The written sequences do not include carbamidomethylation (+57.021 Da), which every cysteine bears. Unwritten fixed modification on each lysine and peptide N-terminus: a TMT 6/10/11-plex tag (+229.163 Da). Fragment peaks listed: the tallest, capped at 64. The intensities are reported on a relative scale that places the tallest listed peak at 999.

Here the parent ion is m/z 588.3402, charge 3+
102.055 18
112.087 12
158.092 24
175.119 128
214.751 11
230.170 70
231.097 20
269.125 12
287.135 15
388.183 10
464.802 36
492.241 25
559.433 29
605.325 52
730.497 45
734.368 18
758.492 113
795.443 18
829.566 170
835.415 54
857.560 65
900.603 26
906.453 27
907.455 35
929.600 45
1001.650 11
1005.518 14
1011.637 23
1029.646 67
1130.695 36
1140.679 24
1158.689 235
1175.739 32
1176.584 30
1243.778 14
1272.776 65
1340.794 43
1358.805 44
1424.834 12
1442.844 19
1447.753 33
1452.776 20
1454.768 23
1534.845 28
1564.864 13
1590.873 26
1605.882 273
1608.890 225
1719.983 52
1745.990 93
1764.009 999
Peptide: KGNVATEISTER
Confidence: very high
Mass error: -0.2 ppm | Intensity explained: 41% | Cleavages seen: 9 of 11 | Protein: Apolipoprotein B-100 (APOB, P04114) | Location: 196-207 | Precursor neutral mass: 1761.999 Da | Residues the ladder does not order: G2-N3, T10-E11
Assignments:
  102.055 Imm-E
  112.087 Imm-R-NH3
  158.092 y1-NH3
  175.119 y1
  230.170 whole tag
  287.135 y2-NH3
  388.183 y3-NH3
  464.802 b5^2
  492.241 y4
  559.433 a1
  605.325 y5
  730.497 a3
  734.368 y6
  758.492 b3
  829.566 a4
  835.415 y7
  857.560 b4
  906.453 y8
  1001.650 a6
  1005.518 y9
  1011.637 b6-H2O
  1029.646 b6
  1130.695 a7
  1140.679 b7-H2O
  1158.689 b7
  1176.584 y11
  1340.794 b9-H2O
  1358.805 b9

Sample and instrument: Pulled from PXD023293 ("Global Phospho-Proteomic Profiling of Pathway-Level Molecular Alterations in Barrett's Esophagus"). organism=Homo sapiens. Experimental condition: material: esophageal biopsy; multiplexed: Barrett's esophagus, paired adjacent normal and non-Barrett's control biopsies. Proteins were proteolysed with trypsin. Acquisition instrument: Q Exactive HF-X. Fragment peaks have been charge-reduced to 1+ wherever their charge could be determined.